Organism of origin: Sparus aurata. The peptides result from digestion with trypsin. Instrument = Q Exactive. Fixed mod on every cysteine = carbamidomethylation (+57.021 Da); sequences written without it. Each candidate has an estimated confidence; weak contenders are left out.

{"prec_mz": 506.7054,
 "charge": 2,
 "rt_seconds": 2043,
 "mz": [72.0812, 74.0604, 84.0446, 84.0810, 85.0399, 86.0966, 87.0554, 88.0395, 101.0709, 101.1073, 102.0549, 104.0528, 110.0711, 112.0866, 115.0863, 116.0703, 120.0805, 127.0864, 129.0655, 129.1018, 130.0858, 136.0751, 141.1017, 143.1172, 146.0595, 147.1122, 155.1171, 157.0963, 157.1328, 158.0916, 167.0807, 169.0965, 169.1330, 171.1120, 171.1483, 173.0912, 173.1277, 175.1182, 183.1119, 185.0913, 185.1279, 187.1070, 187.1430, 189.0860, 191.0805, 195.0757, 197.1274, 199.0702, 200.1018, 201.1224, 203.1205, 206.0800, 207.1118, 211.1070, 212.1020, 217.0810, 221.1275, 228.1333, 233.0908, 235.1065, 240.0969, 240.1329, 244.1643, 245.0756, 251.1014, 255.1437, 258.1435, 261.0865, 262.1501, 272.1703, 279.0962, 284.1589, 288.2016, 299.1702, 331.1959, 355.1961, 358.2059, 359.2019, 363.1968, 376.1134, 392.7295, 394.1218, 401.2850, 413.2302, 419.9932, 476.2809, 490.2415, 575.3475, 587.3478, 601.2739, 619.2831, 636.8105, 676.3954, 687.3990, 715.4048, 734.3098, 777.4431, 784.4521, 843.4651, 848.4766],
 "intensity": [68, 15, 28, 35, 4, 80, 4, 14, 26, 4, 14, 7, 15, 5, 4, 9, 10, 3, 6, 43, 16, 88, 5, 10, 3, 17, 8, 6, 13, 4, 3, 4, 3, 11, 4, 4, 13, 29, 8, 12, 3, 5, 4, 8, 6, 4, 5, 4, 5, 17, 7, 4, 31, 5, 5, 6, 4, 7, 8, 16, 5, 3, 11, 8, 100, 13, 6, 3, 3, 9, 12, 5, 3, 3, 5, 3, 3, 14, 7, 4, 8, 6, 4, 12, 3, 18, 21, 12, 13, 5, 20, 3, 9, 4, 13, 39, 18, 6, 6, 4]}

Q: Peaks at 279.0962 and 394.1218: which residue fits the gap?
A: Subtraction gives 115.0256, which matches the residue mass of aspartate (D) (115.0269).

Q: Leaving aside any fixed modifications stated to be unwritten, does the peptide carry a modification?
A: The answer is no.

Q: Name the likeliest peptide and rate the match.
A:
* DYDEMSPR (99%)

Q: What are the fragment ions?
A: 84.04 = imm. E-H2O, 88.04 = a1, 102.05 = imm. E, 104.05 = imm. M, 112.09 = imm. R-NH3, 136.08 = imm. Y, 158.09 = y1-NH3, 175.12 = y1, 251.10 = a2, 255.14 = y2-NH3, 261.09 = b2-H2O, 272.17 = y2, 279.10 = b2, 359.20 = y3, 376.11 = b3-H2O, 394.12 = b3, 490.24 = y4, 601.27 = y5-H2O, 619.28 = y5, 734.31 = y6
Likely interfering peptide: YATTVITSR [z=2] - 235.11 = b2, 262.15 = y2, 363.20 = y3, 476.28 = y4, 575.35 = y5, 676.40 = y6, 777.44 = y7, 848.48 = y8